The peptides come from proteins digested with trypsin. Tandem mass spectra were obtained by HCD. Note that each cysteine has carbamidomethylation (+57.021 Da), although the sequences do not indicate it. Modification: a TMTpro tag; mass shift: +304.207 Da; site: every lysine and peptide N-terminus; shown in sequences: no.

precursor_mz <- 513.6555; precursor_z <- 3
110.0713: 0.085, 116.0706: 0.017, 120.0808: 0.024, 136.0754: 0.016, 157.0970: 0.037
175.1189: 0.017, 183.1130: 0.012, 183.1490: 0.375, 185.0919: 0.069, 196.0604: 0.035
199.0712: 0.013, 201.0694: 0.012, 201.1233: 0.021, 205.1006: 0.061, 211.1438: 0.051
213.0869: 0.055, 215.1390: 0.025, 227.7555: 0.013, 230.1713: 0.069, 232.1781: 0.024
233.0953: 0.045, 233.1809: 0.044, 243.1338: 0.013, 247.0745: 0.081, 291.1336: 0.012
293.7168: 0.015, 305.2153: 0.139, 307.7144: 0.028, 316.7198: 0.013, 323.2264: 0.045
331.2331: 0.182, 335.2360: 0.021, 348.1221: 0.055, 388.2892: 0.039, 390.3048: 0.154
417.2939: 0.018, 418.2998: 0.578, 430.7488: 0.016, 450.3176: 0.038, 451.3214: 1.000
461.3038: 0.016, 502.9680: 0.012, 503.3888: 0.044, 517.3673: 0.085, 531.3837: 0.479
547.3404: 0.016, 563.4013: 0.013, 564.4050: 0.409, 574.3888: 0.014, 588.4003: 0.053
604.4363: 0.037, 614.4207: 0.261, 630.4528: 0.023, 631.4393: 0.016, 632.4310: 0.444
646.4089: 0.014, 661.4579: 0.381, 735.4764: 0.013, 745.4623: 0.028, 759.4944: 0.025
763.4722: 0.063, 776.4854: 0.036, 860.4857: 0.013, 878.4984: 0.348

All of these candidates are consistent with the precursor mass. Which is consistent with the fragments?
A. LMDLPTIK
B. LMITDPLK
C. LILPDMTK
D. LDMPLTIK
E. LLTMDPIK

Candidate E, LLTMDPIK.

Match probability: 0.99
Assignments: 451.3214 y1 +K, 564.4050 y2 +I, 661.4579 y3 +P, 331.2331 y3^2, 776.4854 y4 +D, 418.2998 b1 +L, 531.3837 b2 +L, 632.4310 b3 +T, 763.4722 b4 +M, 878.4984 b5 +D, 614.4207 b3-H2O, 745.4623 b4-H2O, 860.4857 b5-H2O, 390.3048 a1, 503.3888 a2, 604.4363 a3, 735.4764 a4, 183.1490 PI-CO internal, 185.0919 DP-CO internal, 205.1006 TM-CO internal, 211.1438 PI internal, 213.0869 DP internal, 215.1390 LT internal, 233.0953 TM internal, 247.0745 MD internal, 348.1221 TMD internal, 305.2153 tag ion